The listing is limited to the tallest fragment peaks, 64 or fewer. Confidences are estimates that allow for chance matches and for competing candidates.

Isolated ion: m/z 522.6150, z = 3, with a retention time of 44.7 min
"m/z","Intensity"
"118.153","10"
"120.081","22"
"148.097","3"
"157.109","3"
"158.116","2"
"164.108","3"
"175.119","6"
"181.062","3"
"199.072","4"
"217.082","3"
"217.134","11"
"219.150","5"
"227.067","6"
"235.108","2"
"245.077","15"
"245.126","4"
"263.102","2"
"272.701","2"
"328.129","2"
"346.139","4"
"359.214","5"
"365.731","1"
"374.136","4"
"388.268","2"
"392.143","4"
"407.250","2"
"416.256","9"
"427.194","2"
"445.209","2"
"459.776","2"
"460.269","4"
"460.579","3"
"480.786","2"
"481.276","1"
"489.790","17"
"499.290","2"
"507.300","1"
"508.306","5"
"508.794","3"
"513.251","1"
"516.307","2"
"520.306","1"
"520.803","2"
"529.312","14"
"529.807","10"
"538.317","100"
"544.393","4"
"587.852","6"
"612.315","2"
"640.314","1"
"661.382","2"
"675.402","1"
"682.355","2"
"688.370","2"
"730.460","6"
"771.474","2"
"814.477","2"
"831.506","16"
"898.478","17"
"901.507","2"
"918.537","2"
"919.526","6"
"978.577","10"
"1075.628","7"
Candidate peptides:
1. EDFVPFTGEK[Dimethyl]K[Dimethyl]GR (90%)
Chemical formula: C72H112N18O21
Theoretical neutral mass: 1564.8249 Da
Precursor mass error: -1.1 ppm
Bond coverage: 9 of 12
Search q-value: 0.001
Organism: Mus musculus
Neutral mass: 1564.823 Da
Order not shown by the fragments: E1-D2, G8-E9, K11-G12
Annotated peaks: 175.119 (y1), 388.268 (y3), 544.393 (y4), 272.701 (y4^2+), 730.460 (y6), 365.731 (y6^2+), 831.506 (y7), 416.256 (y7^2+), 978.577 (y8), 489.790 (y8^2+), 1075.628 (y9), 538.317 (y9^2+), 587.852 (y10^2+), 661.382 (y11^2+), 245.077 (b2), 392.143 (b3), 157.109 (y1-H2O), 814.477 (y7-NH3), 407.250 (y7-H2O^2+), 480.786 (y8-H2O^2+), 481.276 (y8-NH3^2+), 529.312 (y9-H2O^2+), 529.807 (y9-NH3^2+), 227.067 (b2-H2O), 374.136 (b3-H2O), 217.082 (a2), 217.134 (internal PF-CO), 235.108 (internal DF-CO), 245.126 (internal PF), 263.102 (internal DF), 688.370 (internal PFTGEK[Dimethyl]), 120.081 (F immonium)

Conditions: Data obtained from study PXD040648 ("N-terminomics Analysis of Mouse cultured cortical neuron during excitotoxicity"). The specimen is from Mus musculus. Conditions of this sample: strain: C57BL/6; material: primary cortical neurons (embryonic, 7 days in vitro); medium: neurobasal medium with B27; extract: N-terminal peptide enrichment (TAILS); fraction: fraction 1. The proteins were cleaved with trypsin. Setup: LTQ Orbitrap, HCD.